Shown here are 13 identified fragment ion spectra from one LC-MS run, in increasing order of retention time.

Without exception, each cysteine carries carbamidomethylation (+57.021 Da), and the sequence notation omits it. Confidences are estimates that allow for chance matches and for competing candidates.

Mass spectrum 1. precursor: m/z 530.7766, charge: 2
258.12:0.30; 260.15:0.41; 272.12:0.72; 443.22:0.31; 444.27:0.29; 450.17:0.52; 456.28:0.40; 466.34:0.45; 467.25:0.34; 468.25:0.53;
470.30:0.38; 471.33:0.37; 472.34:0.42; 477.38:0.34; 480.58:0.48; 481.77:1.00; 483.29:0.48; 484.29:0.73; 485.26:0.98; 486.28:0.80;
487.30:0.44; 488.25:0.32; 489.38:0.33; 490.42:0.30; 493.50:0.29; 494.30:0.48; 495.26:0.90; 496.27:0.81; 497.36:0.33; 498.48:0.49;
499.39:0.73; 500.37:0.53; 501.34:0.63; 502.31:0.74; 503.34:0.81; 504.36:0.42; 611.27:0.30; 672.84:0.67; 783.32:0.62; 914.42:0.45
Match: RVPEETAMK, probable, 90%
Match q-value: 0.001
Protein match: Uncharacterized protein (TCDM_04668, V5BG30)
Location: 233-241
Observed mass: 1059.539 Da
Fragment annotation: 783.32 (b7) | 450.17 (y4) | 914.42 (b8) | 260.15 (y2-H2O) | 611.27 (b5)

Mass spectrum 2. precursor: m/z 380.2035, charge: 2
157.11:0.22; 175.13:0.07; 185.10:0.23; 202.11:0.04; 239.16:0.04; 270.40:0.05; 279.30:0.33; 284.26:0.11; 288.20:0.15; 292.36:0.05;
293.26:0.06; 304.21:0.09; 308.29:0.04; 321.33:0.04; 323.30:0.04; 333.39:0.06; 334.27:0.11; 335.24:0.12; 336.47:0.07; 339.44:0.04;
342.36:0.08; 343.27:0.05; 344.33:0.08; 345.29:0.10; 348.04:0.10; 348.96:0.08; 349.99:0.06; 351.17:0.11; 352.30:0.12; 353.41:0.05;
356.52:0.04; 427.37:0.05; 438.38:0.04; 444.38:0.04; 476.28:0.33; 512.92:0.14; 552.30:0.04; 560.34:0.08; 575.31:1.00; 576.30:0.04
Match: AIVGDER, confident, 98%
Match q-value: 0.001
Observed mass: 758.392 Da
Fragment annotation: 575.31 (y5) | 476.28 (y4) | 279.30 (y5-H2O²⁺) | 185.10 (b2) | 157.11 (y1-H2O or a2) | 288.20 (y5²⁺) | 284.26 (b3) | 304.21 (y2) | 175.13 (y1) | 576.30 (y5+i) | 323.30 (b4-H2O)

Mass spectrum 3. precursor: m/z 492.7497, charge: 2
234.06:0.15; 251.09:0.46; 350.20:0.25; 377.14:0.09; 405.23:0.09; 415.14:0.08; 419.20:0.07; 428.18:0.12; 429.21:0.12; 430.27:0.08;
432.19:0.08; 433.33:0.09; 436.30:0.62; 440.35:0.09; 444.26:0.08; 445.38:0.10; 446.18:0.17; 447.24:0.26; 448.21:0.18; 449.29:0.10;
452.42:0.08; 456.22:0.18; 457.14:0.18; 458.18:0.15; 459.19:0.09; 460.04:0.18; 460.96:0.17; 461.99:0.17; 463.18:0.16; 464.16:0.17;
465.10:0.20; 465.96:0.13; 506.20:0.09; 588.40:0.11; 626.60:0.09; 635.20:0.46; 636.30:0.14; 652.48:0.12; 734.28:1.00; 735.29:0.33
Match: LHVEEAMR, confident, 99%
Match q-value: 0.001
Protein match: Cell division cycle protein (TCDM_03233, V5B4G8)
Location: 693-700
Observed mass: 983.485 Da
Fragment annotation: 734.28 (y6) | 436.30 (y7²⁺) | 251.09 (b2) | 635.20 (y5) | 735.29 (y6+i) | 350.20 (b3) | 636.30 (y5+i) | 377.14 (y3) | 506.20 (y4)

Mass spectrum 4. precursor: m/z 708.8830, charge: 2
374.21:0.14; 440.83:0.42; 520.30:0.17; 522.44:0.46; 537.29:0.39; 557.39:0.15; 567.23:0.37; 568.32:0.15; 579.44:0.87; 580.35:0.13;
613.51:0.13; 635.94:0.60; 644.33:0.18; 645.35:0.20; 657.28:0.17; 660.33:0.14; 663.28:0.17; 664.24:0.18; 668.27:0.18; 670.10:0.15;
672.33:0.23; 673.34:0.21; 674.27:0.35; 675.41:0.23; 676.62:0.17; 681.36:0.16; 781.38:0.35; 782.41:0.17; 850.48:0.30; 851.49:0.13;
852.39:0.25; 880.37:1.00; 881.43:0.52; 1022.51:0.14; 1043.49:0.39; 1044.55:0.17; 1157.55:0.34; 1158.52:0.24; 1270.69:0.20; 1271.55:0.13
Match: THRGDTLVYNLK, confident, 99%
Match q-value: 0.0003
Protein match: 40S ribosomal protein S4 (rpS4-3, O62594)
Location: 151-162
Observed mass: 1415.751 Da
Fragment annotation: 880.37 (b8) | 579.44 (b10²⁺) | 635.94 (b11²⁺) | 881.43 (b8+i) | 522.44 (b9²⁺) | 440.83 (b8²⁺) | 537.29 (y4) | 1043.49 (b9) | 567.23 (b5) | 781.38 (b7) | 1157.55 (b10) | 850.48 (y7) | 1158.52 (b10+i) | 1270.69 (b11) | 668.27 (b6) | 520.30 (y4-NH3) | 782.41 (b7+i) | 1044.55 (b9+i) | 568.32 (b5+i) | 1022.51 (y9) | 374.21 (y3) | 1271.55 (b11+i) | 851.49 (y7+i)

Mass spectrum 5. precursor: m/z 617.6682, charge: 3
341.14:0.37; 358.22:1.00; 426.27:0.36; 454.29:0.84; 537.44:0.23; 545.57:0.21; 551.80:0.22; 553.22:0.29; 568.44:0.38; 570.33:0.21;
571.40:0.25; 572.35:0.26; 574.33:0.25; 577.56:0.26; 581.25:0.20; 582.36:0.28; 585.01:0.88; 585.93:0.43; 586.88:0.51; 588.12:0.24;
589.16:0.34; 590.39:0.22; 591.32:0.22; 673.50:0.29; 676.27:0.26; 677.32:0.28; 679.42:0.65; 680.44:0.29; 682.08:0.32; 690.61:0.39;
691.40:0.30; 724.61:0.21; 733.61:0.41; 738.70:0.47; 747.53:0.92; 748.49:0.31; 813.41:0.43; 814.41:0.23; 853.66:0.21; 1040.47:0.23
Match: RPSIPKPSNNMSAIPNK, probable, 90%
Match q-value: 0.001
Observed mass: 1849.983 Da
Fragment annotation: 358.22 (y3) | 747.53 (b14²⁺) | 454.29 (b4) | 679.42 (b6) | 586.88 (y11²⁺) | 690.61 (b13²⁺ or y13-H2O²⁺) | 341.14 (b3) | 680.44 (b6+i) | 537.44 (b10-H2O²⁺)

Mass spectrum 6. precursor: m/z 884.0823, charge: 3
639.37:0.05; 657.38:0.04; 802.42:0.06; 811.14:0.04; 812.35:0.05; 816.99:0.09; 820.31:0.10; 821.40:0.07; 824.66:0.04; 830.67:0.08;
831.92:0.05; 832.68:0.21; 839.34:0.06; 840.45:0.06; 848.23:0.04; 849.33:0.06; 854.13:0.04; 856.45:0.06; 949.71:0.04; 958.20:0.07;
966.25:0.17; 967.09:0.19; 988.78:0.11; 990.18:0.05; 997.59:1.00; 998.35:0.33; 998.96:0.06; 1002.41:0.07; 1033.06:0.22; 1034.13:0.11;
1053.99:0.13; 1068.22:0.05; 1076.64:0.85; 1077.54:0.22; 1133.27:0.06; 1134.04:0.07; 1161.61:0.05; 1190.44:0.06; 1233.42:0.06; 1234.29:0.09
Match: ALSGGISAPANNNPDQAAEHETEAASK, probable, 90%
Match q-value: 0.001
Protein match: Putative nucleobase transporter (TCDM_03122, V5BPR9)
Location: 27-53
Observed mass: 2649.225 Da
Fragment annotation: 997.59 (y19²⁺) | 1076.64 (y21²⁺) | 1033.06 (y20²⁺) | 1133.27 (y22²⁺) | 856.45 (y16²⁺) | 639.37 (b8-H2O) | 1161.61 (y23²⁺) | 657.38 (b8)

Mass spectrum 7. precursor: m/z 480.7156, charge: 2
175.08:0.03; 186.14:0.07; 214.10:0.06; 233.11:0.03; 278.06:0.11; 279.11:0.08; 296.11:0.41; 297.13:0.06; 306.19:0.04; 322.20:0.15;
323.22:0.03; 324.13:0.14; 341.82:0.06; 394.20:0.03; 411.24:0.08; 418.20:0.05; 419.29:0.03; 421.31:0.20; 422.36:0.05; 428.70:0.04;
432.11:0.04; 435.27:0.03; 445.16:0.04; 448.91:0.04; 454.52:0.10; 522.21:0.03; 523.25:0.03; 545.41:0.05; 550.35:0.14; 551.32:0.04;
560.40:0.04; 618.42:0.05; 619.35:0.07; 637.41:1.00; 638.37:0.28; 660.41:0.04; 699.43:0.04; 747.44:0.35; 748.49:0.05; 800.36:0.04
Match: CYSEVFR, confident, 99%
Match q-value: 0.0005
Protein match: Methyltransferase (TCDM_08293, V5D8K9)
Location: 61-67
Observed mass: 959.417 Da
Fragment annotation: 637.41 (y5) | 296.11 (a2) | 638.37 (y5+i) | 421.31 (y3) | 322.20 (y2) | 324.13 (b2) | 550.35 (y4) | 411.24 (b3) | 619.35 (y5-H2O) | 422.36 (y3+i) | 800.36 (y6) | 551.32 (y4+i) | 306.19 (b2-H2O) | 175.08 (y1) | 522.21 (b4-H2O)

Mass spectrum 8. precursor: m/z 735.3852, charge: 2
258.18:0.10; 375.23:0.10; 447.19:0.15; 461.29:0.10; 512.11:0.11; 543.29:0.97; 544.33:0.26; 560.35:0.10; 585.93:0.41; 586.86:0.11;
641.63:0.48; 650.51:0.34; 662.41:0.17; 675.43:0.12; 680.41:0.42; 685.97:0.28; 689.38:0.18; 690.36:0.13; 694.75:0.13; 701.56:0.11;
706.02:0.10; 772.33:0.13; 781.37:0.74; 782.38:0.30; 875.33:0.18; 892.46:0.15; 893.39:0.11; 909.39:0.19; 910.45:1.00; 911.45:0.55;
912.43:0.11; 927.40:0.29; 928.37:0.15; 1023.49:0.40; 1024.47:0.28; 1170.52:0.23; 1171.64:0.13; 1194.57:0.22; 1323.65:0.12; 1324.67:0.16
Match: VAEFLETHPAVEK, confident, 99%
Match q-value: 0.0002
Protein match: plant cystathionine gamma-synthase (TCDM_00169, V5DUQ5)
Location: 284-296
Observed mass: 1468.756 Da
Fragment annotation: 910.45 (y8) | 543.29 (y5) | 781.37 (y7) | 911.45 (y8+i) | 680.41 (y6) | 585.93 (y10²⁺) | 1023.49 (y9) | 650.51 (y11²⁺) | 782.38 (y7+i) | 927.40 (b8) | 685.97 (y12²⁺) | 544.33 (y5+i) | 1170.52 (y10) | 1194.57 (b11) | 909.39 (b8-H2O) | 689.38 (b6) | 662.41 (b12²⁺ or y6-H2O) | 892.46 (y8-H2O) | 928.37 (b8+i) | 447.19 (b4) | 1171.64 (y10+i) | 772.33 (b7-H2O) | 1323.65 (b12) | 258.18 (y2-H2O) | 560.35 (b5) | 375.23 (y3)

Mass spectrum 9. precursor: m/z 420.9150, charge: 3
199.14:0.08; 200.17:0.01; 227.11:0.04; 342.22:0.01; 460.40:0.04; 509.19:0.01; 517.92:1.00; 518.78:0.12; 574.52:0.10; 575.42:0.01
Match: LIDLIQDKFR, probable, 90%
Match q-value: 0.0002
Protein match: Paraflagellar rod protein 3 (TCDM_07792, V5BDW8)
Location: 226-235
Observed mass: 1259.723 Da
Fragment annotation: 517.92 (y8²⁺) | 574.52 (y9²⁺) | 199.14 (a2) | 227.11 (b2) | 460.40 (y7²⁺) | 342.22 (b3)

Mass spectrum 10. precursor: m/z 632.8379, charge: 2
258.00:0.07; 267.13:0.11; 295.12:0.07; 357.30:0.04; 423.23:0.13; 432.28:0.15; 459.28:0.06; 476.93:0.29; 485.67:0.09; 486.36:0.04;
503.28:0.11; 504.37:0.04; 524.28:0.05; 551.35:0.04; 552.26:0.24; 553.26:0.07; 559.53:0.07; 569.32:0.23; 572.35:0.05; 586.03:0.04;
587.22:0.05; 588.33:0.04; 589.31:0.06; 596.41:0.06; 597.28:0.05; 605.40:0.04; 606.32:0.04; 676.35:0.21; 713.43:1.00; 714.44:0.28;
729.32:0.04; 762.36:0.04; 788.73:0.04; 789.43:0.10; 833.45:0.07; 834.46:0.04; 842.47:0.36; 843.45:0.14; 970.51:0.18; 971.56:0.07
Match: FFQEPIAGLSR, confident, 99%
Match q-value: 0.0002
Protein match: Vacuolar protein sorting-associated protein 13 VPS13 adaptor binding domain-containing protein (TCDM_08061, V5AT23)
Location: 1911-1921
Observed mass: 1263.661 Da
Fragment annotation: 713.43 (y7) | 842.47 (y8) | 476.93 (y9-H2O²⁺) | 714.44 (y7+i) | 552.26 (b4) | 970.51 (y9) | 432.28 (y4) | 843.45 (y8+i) | 423.23 (b3) | 503.28 (y5) | 267.13 (a2) | 485.67 (y9²⁺) | 553.26 (b4+i) | 971.56 (y9+i) | 559.53 (y10²⁺) | 295.12 (b2) | 833.45 (b7) | 524.28 (a4) | 762.36 (b6) | 504.37 (y5+i) | 834.46 (b7+i)

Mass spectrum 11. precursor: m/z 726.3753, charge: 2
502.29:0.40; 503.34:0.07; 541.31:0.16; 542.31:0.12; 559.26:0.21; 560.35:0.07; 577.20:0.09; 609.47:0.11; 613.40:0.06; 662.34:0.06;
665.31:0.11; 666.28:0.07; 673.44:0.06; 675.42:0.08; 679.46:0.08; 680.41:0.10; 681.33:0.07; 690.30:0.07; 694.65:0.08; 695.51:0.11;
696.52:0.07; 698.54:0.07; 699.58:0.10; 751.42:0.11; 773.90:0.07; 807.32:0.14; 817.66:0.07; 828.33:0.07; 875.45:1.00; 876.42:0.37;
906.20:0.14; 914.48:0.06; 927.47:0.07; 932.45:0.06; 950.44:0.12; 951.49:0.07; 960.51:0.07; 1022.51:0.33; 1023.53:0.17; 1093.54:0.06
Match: LGSTAFPLYPEEK, probable, 90%
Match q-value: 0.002
Protein match: Major vault protein (TCDM_03163, V5BPE1)
Location: 93-105
Observed mass: 1450.736 Da
Fragment annotation: 875.45 (y7) | 502.29 (y4) | 876.42 (y7+i) | 1022.51 (y8) | 559.26 (b6-H2O) | 1023.53 (y8+i) | 950.44 (b9) | 665.31 (y5) | 577.20 (b6) | 503.34 (y4+i) | 560.35 (b6-H2O+i) | 951.49 (b9+i) | 932.45 (b9-H2O) | 1093.54 (y9)

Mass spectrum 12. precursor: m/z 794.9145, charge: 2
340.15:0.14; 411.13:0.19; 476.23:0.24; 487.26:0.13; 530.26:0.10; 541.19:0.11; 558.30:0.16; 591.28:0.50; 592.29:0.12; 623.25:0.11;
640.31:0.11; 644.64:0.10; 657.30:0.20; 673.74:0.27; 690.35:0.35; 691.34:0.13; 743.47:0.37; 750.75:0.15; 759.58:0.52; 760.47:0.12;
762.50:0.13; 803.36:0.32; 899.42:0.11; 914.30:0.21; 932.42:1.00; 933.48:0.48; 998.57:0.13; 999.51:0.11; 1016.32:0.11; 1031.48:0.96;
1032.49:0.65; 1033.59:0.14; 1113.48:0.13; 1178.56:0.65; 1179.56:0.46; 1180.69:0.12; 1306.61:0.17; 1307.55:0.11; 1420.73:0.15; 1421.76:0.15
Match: APNQFVELVDTVEK, confident, 99%
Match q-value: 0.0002
Protein match: Uncharacterized protein (TCDM_02181, V5BWK1)
Location: 2-15
Observed mass: 1587.814 Da
Fragment annotation: 932.42 (y8) | 1031.48 (y9) | 1032.49 (y9+i) | 1178.56 (y10) | 759.58 (y13²⁺) | 591.28 (y5) | 933.48 (y8+i) | 1179.56 (y10+i) | 690.35 (y6) | 803.36 (y7) | 476.23 (y4) | 657.30 (b6) | 411.13 (b4) | 1306.61 (y11) | 558.30 (b5) | 1421.76 (y12+i) | 1420.73 (y12) | 998.57 (b9) | 691.34 (y6+i) | 1113.48 (b10) | 592.29 (y5+i) | 1307.55 (y11+i) | 640.31 (b6-NH3) | 899.42 (b8) | 541.19 (b5-NH3) | 530.26 (a5)

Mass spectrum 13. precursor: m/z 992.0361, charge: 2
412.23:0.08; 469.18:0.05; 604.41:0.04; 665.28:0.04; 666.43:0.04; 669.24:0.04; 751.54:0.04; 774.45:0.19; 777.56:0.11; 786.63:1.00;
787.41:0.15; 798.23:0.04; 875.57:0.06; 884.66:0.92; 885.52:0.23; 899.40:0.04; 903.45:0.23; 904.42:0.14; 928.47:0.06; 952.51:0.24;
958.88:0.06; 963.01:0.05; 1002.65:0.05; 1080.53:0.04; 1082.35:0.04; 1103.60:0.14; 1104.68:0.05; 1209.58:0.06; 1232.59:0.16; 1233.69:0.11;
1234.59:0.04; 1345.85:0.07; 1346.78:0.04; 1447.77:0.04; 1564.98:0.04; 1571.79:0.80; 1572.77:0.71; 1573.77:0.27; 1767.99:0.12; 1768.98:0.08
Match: SQPVPEIETVEGLTTVVGK, confident, 99%
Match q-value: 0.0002
Protein match: Protein disulfide isomerase (TCDM_05990, V5BHP7)
Location: 270-288
Observed mass: 1982.058 Da
Fragment annotation: 786.63 (y15²⁺) | 884.66 (y17²⁺) | 1571.79 (y15) | 1572.77 (y15+i) | 903.45 (y9) | 774.45 (y8) | 1232.59 (y12) | 904.42 (y9+i) | 1103.60 (y11) | 1767.99 (y17) | 1233.69 (y12+i) | 777.56 (y15-H2O²⁺) | 412.23 (b4) | 1768.98 (y17+i) | 1345.85 (y13) | 875.57 (y17-H2O²⁺) | 1209.58 (b11) | 1002.65 (y10) | 1104.68 (y11+i) | 1080.53 (b10) | 604.41 (y6) | 751.54 (b7) | 1346.78 (y13+i)

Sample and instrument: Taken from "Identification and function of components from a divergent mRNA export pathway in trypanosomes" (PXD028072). Biological source: Trypanosoma cruzi Dm28c. Affinity-purified proteins were run into 4–12% NuPAGE gel, silver-stained, excised and digested in-gel with trypsin; peptides were analysed by nano LC-MS/MS on C18 with an Orbitrap (data-dependent CID). Recorded for this sample: strain: Dm28c; genotype: wild type. Proteins were digested with trypsin. Measured on LTQ Orbitrap XL ETD. Fragment m/z values are accurate only to about 0.5.